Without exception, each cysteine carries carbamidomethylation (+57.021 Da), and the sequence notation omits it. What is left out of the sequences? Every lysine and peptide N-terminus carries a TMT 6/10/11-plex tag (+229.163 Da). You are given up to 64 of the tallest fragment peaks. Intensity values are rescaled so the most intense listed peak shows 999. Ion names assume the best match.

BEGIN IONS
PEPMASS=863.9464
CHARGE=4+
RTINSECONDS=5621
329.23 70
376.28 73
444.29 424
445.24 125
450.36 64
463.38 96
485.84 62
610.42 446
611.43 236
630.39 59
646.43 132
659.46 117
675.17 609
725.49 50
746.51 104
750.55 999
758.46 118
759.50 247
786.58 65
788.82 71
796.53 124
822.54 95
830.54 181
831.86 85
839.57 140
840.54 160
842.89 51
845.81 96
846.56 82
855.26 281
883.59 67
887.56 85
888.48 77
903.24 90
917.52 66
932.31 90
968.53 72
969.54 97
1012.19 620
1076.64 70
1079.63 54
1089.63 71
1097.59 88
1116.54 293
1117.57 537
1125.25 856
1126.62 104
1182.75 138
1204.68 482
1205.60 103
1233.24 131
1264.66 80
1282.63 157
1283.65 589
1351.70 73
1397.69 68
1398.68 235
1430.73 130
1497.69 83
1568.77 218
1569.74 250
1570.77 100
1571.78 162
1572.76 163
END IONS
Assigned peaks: y1 = 376.28, y2 = 463.38, b4 = 646.43, y4 = 659.46, y16+++ = 675.17, y5 = 746.51, y18+++ = 750.55, b5 = 759.50, y19+++ = 788.82, y12++ = 796.53, y20+++ = 822.54, b6 = 830.54, y6 = 845.81, y14++ = 883.59, b23+++ = 903.24, b7 = 917.52, b24+++ = 932.31, y16++ = 1012.19, y17++ = 1076.64, b9 = 1089.63, b19-H2O++ = 1117.57, y18++ = 1125.25, b19++ = 1126.62, y19++ = 1182.75, b10 = 1204.68, b10 iso1 = 1205.60, y20++ = 1233.24, b11-H2O = 1283.65, b24++ = 1397.69, b12 = 1430.73
Peptide: DTSLLASATDPEPCSSPHRPQMVSPVSK
Confidence: almost certain, 99%
Other possibilities: none found
Mods: only the fixed ones | Elemental formula: C141[13C]8H244N38[15N]2O49S2 | Monoisotopic mass: 3451.7481 Da | Protein match: Protein TMED8 (TMED8, Q6PL24) | Residues: 48-75 | Species: Homo sapiens | Residues the ladder does not order: D1-L4, P13-C14, P17-R19, P20-M22, P25-V26

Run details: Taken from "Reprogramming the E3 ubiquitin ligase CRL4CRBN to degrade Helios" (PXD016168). Species of origin: Homo sapiens. The digestion used trypsin. Instrument and fragmentation method: Orbitrap Fusion Lumos, CID. The fragment scans are low resolution (about ±0.5 m/z).